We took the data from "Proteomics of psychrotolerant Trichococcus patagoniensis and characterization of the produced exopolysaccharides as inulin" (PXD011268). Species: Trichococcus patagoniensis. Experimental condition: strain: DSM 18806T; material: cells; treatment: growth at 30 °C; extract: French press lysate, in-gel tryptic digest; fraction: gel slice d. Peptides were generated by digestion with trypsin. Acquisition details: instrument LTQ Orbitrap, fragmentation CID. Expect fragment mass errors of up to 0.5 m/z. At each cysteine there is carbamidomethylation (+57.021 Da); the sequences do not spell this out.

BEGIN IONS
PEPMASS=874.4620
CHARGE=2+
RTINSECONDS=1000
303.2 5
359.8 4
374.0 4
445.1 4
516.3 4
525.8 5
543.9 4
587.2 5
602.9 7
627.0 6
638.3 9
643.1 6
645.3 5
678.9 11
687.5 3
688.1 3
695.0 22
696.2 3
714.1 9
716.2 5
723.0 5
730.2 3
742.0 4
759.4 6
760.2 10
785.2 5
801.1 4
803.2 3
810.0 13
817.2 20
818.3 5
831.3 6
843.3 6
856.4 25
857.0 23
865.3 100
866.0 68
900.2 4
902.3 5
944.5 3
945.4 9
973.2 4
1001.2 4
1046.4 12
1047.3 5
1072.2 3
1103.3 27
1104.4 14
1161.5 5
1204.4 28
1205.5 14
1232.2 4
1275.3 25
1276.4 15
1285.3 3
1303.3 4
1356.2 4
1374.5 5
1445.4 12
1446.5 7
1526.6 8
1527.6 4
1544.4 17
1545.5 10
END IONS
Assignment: ETEIATGTKTEAAAAVGK
Confidence: very high
Modifications: none | Theoretical neutral mass: 1746.9000 Da | Bond coverage: 16 of 17 | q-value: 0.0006 | From protein: Large ribosomal subunit protein uL18 (rplR, A0A2T5IP88) | Species: Trichococcus patagoniensis | Residues the ladder does not order: G17-K18
Ion assignments: 865.3 is parent-H2O^2 | 1204.4 is y13 | 1103.3 is y12 | 1275.3 is y14 | 695.0 is y15^2 | 817.2 is y9 | 1544.4 is b16 | 1276.4 is y14 M+1 | 1205.5 is y13 M+1 | 1104.4 is y12 M+1 | 810.0 is y17^2 | 1445.4 is b15 | 1046.4 is y11 | 1545.5 is b16 M+1 | 638.3 is y14^2 | 945.4 is y10 | 1526.6 is b16-H2O | 1446.5 is b15 M+1 | 759.4 is y16^2 | 627.0 is b6-H2O | 818.3 is y9 M+1 | 587.2 is y7 | 1047.3 is y11 M+1 | 1374.5 is b14 | 716.2 is y8 | 785.2 is b8-H2O | 303.2 is y3 | 359.8 is b3 | 1303.3 is b13 | 374.0 is y4 | 1232.2 is b12 | 543.9 is b5 | 803.2 is b8 | 1285.3 is b13-H2O